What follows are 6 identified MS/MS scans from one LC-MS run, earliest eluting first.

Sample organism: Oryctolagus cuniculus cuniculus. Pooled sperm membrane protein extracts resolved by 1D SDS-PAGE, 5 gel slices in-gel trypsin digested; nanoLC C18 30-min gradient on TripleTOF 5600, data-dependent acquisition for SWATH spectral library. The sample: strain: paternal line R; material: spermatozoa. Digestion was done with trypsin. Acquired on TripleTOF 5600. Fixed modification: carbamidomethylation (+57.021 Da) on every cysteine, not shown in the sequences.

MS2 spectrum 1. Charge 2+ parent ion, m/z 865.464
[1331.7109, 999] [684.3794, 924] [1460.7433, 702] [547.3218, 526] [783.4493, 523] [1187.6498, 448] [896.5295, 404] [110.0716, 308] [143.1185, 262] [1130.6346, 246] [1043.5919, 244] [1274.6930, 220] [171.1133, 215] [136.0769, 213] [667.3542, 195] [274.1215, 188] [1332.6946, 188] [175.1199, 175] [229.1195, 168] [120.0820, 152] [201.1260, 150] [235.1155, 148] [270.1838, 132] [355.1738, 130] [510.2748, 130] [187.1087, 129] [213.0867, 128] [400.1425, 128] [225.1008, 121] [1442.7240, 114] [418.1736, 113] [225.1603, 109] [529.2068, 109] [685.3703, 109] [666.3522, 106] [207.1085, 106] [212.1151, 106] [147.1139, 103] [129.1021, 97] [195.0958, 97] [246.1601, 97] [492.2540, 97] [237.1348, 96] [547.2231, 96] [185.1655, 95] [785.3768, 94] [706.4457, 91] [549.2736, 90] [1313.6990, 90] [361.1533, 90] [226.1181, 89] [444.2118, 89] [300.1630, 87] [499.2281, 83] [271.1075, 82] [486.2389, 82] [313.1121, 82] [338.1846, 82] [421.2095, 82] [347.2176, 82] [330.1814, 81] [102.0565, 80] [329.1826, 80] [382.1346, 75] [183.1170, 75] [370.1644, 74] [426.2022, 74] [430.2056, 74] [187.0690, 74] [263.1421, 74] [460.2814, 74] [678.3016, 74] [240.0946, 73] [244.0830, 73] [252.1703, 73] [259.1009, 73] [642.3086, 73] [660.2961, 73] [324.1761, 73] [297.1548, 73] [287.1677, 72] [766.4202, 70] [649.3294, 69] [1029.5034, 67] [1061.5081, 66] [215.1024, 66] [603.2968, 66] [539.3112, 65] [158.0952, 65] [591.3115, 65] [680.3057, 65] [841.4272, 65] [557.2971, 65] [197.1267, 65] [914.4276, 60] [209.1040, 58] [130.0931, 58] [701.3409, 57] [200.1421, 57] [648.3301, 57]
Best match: GLVEGSGSFLVHSLTAR (99%)
Mods: none; Elemental formula: C76H124N22O24; Species: Oryctolagus cuniculus; Neutral mass: 1728.913 Da
Peaks accounted for: immonium E = 102.0565 | immonium H = 110.0716 | immonium F = 120.0820 | a2 = 143.1185 | y1-17 = 158.0952 | b2 = 171.1133 | y1 = 175.1199 | internal-SL = 201.1260 | internal-HS = 225.1008 | internal-VE = 229.1195 | internal-VH = 237.1348 | y2 = 246.1601 | b3-18 = 252.1703 | b3 = 270.1838 | y3-17 = 330.1814 | internal-HSL = 338.1846 | y4 = 460.2814 | y5 = 547.3218 | y10-17^2+ = 557.2971 | y13^2+ = 666.3522 | y6-17 = 667.3542 | y6 = 684.3794 | y7-17 = 766.4202 | y7 = 783.4493 | y8 = 896.5295 | y9 = 1043.5919 | y10 = 1130.6346 | y11 = 1187.6498 | y12 = 1274.6930 | y13-18 = 1313.6990 | y13 = 1331.7109 | y14-18 = 1442.7240 | y14 = 1460.7433

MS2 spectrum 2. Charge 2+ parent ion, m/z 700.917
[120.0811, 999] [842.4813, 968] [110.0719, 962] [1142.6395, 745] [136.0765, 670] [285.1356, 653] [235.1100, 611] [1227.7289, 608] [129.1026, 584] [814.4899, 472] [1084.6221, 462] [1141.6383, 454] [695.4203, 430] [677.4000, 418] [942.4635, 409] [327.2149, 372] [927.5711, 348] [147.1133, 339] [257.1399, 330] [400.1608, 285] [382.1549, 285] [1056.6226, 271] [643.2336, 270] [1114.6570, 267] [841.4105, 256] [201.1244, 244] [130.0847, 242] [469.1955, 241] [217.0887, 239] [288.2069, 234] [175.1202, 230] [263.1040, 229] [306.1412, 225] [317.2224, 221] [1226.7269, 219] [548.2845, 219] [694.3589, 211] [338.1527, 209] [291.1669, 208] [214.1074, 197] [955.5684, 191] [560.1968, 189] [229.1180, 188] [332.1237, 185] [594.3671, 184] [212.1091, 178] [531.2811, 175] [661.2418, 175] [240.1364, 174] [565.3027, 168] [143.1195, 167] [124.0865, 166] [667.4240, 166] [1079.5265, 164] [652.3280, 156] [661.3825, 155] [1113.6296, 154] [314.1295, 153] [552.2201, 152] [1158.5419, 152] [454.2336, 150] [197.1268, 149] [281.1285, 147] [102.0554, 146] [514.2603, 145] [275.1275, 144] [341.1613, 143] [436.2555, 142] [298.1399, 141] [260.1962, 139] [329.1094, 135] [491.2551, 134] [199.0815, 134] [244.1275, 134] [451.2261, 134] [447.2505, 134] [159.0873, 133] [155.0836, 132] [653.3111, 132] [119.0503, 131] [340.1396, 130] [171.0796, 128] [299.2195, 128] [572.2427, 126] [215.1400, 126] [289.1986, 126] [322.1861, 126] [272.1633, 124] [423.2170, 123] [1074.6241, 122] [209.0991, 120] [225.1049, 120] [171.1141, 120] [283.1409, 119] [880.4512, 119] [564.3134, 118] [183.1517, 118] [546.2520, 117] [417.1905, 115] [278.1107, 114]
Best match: GLRPVATFLEGIK (99%)
Mods: none; Elemental formula: C65H109N17O17; Species: Oryctolagus cuniculus; Neutral mass: 1399.819 Da
Peaks accounted for: immonium E = 102.0554 | immonium F = 120.0811 | y1-18 = 129.1026 | y1-17 = 130.0847 | a2 = 143.1195 | y1 = 147.1133 | b2 = 171.1141 | y2 = 260.1962 | internal-VAT = 272.1633 | a3 = 299.2195 | y3 = 317.2224 | b3 = 327.2149 | internal-TFLE = 491.2551 | b6 = 594.3671 | a7 = 667.4240 | b7-18 = 677.4000 | b7 = 695.4203 | a8 = 814.4899 | b8 = 842.4813 | b9 = 955.5684 | y10-18 = 1056.6226 | y10 = 1074.6241 | b10 = 1084.6221 | b11 = 1141.6383

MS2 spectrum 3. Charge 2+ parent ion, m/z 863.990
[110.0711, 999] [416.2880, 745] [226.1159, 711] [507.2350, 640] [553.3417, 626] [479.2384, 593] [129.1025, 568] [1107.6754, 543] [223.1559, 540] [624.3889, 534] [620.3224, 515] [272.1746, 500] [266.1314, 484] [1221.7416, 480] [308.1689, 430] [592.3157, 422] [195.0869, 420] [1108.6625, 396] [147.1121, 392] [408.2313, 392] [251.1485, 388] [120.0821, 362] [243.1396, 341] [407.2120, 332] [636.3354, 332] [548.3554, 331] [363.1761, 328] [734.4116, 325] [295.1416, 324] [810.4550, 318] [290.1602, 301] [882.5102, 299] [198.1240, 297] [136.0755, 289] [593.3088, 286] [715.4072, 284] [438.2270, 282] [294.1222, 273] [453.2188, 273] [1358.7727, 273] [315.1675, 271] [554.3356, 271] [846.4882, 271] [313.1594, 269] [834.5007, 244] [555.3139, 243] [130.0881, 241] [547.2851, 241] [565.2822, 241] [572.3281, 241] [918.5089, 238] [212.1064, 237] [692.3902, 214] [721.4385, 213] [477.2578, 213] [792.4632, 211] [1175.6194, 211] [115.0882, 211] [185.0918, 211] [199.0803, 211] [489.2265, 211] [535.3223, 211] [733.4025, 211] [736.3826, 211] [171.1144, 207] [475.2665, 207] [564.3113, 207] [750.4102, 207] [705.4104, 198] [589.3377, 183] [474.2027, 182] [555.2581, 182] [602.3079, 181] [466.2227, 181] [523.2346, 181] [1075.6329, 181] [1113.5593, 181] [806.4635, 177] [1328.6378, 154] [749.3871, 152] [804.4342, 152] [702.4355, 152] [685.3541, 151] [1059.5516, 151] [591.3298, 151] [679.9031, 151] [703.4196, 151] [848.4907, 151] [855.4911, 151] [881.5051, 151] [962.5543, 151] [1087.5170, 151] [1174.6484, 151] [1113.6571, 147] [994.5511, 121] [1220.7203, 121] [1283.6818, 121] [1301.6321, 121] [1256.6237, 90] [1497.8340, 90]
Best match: GSPQHLLLAWAHGLVK (99%)
Mods: none; Elemental formula: C81H127N23O19; Neutral mass: 1725.965 Da
Peaks accounted for: immonium H = 110.0711 | y1-18 = 129.1025 | y1-17 = 130.0881 | y1 = 147.1121 | y4 = 416.2880 | internal-AWAH = 466.2227 | a5 = 479.2384 | b5-18 = 489.2265 | b5 = 507.2350 | y5 = 553.3417 | y10^2+ = 554.3356 | b6-18 = 602.3079 | b6 = 620.3224 | y6 = 624.3889 | internal-PQHLLL = 702.4355 | a7 = 705.4104 | b7 = 733.4025 | y7 = 810.4550 | b8 = 846.4882 | p-17^2+ = 855.4911 | y8 = 881.5051 | y10 = 1107.6754 | b11 = 1174.6484

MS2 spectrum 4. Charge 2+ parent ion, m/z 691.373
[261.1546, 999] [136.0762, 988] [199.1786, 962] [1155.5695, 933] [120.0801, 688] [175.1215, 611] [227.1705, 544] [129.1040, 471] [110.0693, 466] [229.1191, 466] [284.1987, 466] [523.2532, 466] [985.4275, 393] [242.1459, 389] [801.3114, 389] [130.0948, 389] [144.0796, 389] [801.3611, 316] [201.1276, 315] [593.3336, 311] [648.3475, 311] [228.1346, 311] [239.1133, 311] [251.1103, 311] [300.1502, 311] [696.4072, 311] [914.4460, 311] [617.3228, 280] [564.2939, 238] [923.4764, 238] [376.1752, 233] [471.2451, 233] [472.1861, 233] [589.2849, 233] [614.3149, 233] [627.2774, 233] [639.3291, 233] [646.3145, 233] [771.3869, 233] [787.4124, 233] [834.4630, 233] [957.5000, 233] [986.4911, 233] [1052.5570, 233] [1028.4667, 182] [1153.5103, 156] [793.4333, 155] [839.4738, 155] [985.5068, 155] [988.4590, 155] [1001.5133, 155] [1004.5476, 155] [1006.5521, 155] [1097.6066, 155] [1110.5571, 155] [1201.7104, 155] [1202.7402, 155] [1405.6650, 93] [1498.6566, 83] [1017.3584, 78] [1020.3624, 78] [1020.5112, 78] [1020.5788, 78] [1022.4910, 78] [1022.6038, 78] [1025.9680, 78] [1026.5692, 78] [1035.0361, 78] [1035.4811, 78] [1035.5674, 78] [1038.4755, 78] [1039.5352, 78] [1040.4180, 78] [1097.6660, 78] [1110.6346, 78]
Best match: LIGLAIDYFDGGK (90%)
Mods: none; Elemental formula: C65H100N14O19; Species: Oryctolagus cuniculus; Neutral mass: 1380.731 Da
Peaks accounted for: immonium F = 120.0801 | immonium Y = 136.0762 | a2 = 199.1786 | y3 = 261.1546 | b3 = 284.1987 | y4 = 376.1752 | y5 = 523.2532 | b9 = 1006.5521 | y11 = 1155.5695

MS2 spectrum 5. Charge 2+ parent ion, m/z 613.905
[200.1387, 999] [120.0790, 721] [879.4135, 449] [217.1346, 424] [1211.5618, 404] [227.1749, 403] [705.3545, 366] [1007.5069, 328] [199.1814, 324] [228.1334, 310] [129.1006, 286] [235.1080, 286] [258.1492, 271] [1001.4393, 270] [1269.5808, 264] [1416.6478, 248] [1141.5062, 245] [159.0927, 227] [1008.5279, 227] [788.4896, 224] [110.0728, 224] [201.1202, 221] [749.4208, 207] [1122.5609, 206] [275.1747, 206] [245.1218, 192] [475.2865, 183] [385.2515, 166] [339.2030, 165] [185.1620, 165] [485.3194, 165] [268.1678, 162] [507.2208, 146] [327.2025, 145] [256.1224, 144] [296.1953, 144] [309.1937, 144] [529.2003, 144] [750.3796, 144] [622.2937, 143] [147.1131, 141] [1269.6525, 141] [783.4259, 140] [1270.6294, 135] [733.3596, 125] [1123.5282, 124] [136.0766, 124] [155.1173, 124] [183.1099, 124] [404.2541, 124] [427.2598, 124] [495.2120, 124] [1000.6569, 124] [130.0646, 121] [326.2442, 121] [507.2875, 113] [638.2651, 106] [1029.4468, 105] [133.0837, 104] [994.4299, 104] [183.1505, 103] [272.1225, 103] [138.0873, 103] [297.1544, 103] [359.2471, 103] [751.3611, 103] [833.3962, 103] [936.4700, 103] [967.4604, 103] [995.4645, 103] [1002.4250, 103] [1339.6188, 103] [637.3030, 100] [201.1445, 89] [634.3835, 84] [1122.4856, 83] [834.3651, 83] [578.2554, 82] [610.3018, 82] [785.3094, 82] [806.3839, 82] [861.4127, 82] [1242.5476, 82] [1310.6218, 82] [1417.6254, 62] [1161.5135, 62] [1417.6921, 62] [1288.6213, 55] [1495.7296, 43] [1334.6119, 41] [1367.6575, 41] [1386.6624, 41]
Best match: LLVISILASLGK (90%)
Mods: none; Elemental formula: C58H107N13O15; Species: Oryctolagus cuniculus; Neutral mass: 1225.795 Da
Peaks accounted for: y1 = 147.1131 | a2 = 199.1814 | b2 = 227.1749 | b3 = 326.2442 | y4 = 404.2541 | y5 = 475.2865 | y8 = 788.4896 | y10 = 1000.6569

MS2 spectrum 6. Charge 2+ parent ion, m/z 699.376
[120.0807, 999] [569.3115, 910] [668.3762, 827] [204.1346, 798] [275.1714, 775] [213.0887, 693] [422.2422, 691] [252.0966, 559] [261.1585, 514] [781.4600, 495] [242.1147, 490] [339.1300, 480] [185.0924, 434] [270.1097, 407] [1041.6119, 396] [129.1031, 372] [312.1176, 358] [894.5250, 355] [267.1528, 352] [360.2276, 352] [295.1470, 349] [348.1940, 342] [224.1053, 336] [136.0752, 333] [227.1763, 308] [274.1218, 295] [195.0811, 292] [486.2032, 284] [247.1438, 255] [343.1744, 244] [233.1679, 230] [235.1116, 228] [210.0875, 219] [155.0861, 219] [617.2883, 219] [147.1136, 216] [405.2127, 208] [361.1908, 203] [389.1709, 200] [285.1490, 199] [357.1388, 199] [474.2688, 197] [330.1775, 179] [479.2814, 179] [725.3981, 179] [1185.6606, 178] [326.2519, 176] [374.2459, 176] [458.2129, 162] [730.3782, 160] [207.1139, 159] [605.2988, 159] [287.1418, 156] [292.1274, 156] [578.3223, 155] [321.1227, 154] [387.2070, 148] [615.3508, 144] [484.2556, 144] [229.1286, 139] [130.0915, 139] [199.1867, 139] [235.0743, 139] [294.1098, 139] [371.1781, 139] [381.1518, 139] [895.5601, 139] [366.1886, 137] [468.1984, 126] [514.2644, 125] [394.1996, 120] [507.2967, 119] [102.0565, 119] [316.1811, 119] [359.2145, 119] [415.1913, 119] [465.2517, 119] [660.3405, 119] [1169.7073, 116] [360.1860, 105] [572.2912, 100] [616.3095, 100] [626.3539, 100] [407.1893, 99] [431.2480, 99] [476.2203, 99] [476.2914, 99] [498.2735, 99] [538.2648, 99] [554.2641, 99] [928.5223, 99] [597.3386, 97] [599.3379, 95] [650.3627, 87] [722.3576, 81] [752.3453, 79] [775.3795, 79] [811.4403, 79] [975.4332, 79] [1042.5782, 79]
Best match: DPGSFLLVFFAGK (99%)
Mods: none; Elemental formula: C69H100N14O17; Species: Oryctolagus cuniculus; Neutral mass: 1396.737 Da
Peaks accounted for: immonium F = 120.0807 | y1-18 = 129.1031 | y1 = 147.1136 | a2 = 185.0924 | y2 = 204.1346 | b2 = 213.0887 | internal-LL = 227.1763 | a3 = 242.1147 | internal-VF = 247.1438 | b3-18 = 252.0966 | internal-FL = 261.1585 | b3 = 270.1097 | y3 = 275.1714 | internal-GSF = 292.1274 | internal-FF = 295.1470 | b4-18 = 339.1300 | internal-SFL = 348.1940 | b4 = 357.1388 | internal-LVF = 360.2276 | internal-FLL = 374.2459 | y4-17 = 405.2127 | y4 = 422.2422 | internal-VFFA = 465.2517 | b5-18 = 486.2032 | internal-LVFF = 507.2967 | y5 = 569.3115 | internal-PGSFLL = 615.3508 | b6 = 617.2883 | y6 = 668.3762 | b7 = 730.3782 | y7 = 781.4600 | b8-18 = 811.4403 | y9 = 1041.6119 | y11 = 1185.6606